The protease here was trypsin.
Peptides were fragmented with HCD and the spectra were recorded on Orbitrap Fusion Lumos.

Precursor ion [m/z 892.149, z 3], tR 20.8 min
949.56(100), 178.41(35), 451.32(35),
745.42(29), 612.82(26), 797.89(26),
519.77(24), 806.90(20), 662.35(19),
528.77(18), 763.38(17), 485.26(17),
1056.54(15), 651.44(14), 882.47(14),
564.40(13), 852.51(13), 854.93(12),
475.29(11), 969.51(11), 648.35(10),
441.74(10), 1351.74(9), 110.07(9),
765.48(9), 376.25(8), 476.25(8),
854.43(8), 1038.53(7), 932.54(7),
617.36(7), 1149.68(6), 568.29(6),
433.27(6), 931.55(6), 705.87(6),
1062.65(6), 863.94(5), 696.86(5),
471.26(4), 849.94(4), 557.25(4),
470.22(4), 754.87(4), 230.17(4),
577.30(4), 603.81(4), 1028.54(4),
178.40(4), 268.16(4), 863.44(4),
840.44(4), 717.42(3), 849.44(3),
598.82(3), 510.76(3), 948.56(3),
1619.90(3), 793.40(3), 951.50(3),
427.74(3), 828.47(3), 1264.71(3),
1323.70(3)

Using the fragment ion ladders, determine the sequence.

The precursor is at m/z 892.149, its charge is 3+, and its neutral mass is 2673.425 Da.

Stepping through the y ions from the C-terminus, beginning from water plus a proton (19.018):
y1 451.32: +432.30 = K(+304.21)
y2 564.40: +113.08 = L/I
y3 651.44: +87.04 = S
y4 765.48: +114.04 = N
y5 852.51: +87.03 = S
y6 949.56: +97.05 = P
y7 1062.65: +113.09 = L/I
y8 1149.68: +87.03 = S
y9 1264.71: +115.03 = D
y10 1351.74: +87.03 = S
Intact peptide (MH+) less the final y ion: 1322.69 = an unassigned stretch

b series from the N-terminal end, starting value H+ (1.007):
b1 376.25: +375.24 = A with the terminal +304.21
b2 433.27: +57.02 = G
b4 617.36: +184.09 = a gap, perhaps P + S
b5 745.42: +128.06 = Q
b6 882.47: +137.05 = H
b7 969.51: +87.04 = S
b8 1056.54: +87.03 = S
b? 1323.70: +267.16 = an unassigned stretch

These steps get as far as [+304.2071]-AG{184.09}QHSS{267.16}SDSLPSNSLK[+304.2071], leaving the gaps open. Read L as L or I.

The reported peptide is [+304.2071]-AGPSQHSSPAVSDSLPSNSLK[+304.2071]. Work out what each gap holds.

184.09: PS, 184.085 by calculation
267.16: PAV, 267.158 by calculation
The whole peptide comes to 2673.422 Da, against 2673.425 measured.

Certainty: 99%
Marked peaks:
  451.32 y1
  564.40 y2
  651.44 y3
  765.48 y4
  852.51 y5
  949.56 y6
  475.29 y6^2
  1062.65 y7
  1149.68 y8
  1264.71 y9
  1351.74 y10
  376.25 b1
  433.27 b2
  617.36 b4
  745.42 b5
  882.47 b6
  441.74 b6^2
  969.51 b7
  485.26 b7^2
  1056.54 b8
  528.77 b8^2
  577.30 b9^2
  612.82 b10^2
  1323.70 b11
  662.35 b11^2
  705.87 b12^2
  763.38 b13^2
  806.90 b14^2
  863.44 b15^2
  931.55 y6-18
  932.54 y6-17
  951.50 b7-18
  476.25 b7-18^2
  1038.53 b8-18
  519.77 b8-18^2
  568.29 b9-18^2
  603.81 b10-18^2
  696.86 b12-18^2
  754.87 b13-17^2
  797.89 b14-18^2
  854.43 b15-18^2
  717.42 a5
  1028.54 a8
  268.16 internal-PAV
  470.22 internal-PAVSD
  557.25 internal-PAVSDS
  110.07 H immonium
  854.93 b15-18^2 M+1
  863.94 b15^2 M+1